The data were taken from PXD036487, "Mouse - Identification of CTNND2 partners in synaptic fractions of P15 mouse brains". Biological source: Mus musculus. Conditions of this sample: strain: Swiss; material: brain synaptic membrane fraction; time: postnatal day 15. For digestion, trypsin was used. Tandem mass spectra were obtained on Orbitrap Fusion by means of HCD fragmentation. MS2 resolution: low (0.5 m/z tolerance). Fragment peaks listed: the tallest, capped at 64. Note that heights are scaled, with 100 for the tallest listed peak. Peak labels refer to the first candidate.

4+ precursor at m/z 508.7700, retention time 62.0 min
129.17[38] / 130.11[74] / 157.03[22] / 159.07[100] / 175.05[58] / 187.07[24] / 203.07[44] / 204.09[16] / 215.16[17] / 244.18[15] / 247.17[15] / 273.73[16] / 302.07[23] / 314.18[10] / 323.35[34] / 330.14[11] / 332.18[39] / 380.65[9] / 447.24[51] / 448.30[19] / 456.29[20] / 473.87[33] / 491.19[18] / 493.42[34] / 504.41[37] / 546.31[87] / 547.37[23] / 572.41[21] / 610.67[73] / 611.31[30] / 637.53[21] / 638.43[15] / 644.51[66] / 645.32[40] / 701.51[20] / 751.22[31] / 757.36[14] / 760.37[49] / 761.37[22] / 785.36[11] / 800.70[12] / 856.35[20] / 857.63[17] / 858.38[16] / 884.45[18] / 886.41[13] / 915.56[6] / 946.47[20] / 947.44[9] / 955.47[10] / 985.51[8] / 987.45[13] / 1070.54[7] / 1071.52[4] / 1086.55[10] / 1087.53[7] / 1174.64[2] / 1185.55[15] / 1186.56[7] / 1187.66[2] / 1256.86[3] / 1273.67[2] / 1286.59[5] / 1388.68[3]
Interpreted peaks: {"y2": 204.09, "y3": 332.18, "y4": 447.24, "y5": 546.31, "y5^2+": 273.73, "y6": 645.32, "y6^2+": 323.35, "y7": 760.37, "y8": 946.47, "y8^2+": 473.87, "y10": 1174.64, "y11": 1273.67, "y11^2+": 637.53, "y12^2+": 701.51, "y13^2+": 751.22, "y14^2+": 800.70, "y15^3+": 572.41, "y16^2+": 915.56, "y17^3+": 644.51, "b2": 203.07, "b9": 987.45, "b10": 1086.55, "y1-H2O": 129.17, "y2-NH3": 187.07, "y3-H2O": 314.18, "a2": 175.05, "y7^2+ or b7^2+": 380.65, "y16^3+ or b16^3+": 610.67, "p-H2O^4+": 504.41, "imm. W": 159.07, "y4 isotope": 448.30, "y5 isotope": 547.37, "y7 isotope": 761.37, "y8 isotope": 947.44, "b10 isotope": 1087.53}
Best match: TTDDVVKVEVWDVVDKGK
Assignment confidence: 0.99
Modifications: none
Molecular formula: C90H146N22O31
Mass error: -0.8 ppm
Intensity explained: 70%
Taxon: Mus musculus